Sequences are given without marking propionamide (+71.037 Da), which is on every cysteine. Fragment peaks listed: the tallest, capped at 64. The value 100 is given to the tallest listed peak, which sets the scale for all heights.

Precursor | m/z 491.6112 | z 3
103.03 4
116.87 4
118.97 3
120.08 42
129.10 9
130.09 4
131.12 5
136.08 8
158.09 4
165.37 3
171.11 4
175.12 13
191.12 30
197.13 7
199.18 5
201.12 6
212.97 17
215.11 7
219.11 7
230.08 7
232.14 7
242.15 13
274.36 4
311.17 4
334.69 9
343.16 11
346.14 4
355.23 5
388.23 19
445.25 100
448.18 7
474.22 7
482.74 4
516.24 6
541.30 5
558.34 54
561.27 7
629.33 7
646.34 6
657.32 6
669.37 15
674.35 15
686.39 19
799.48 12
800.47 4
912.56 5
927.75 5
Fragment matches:
y1 +R: 175.12
y2 +G: 232.14
y4 +GV: 388.23
y5 +G: 445.25
y6 +L: 558.34
y7 +Q: 686.39
y8 +L: 799.48
y9 +L: 912.56
b2 +AF: 219.11
b4 +ND: 448.18
b5 +L: 561.27
b6 +L: 674.35
y1-NH3: 158.09
y2-NH3: 215.11
y6-NH3: 541.30
y7-NH3: 669.37
b6-NH3: 657.32
a2: 191.12
internal LG: 171.11
internal ND: 230.08
internal LQ: 242.15
internal NDL: 343.16
internal LLQ: 355.23
imm(F): 120.08
Sequences that fit:
#1 AFNDLLLQLGGVGR - 0.90
#2 AFNDILLQLGGVGR - 0.05
Chemical formula: C66H109N19O19
Theoretical neutral mass: 1471.8147 Da
Backbone bonds with an ion: 10 of 13
Neutral mass: 1471.812 Da

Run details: This one is from Bos taurus. Conditions of this sample: strain: German Holstein; material: kidney cortex and medulla; medium: total mixed ration, 15% crude protein. Digestion protease: trypsin. Spectra were acquired on Q Exactive HF.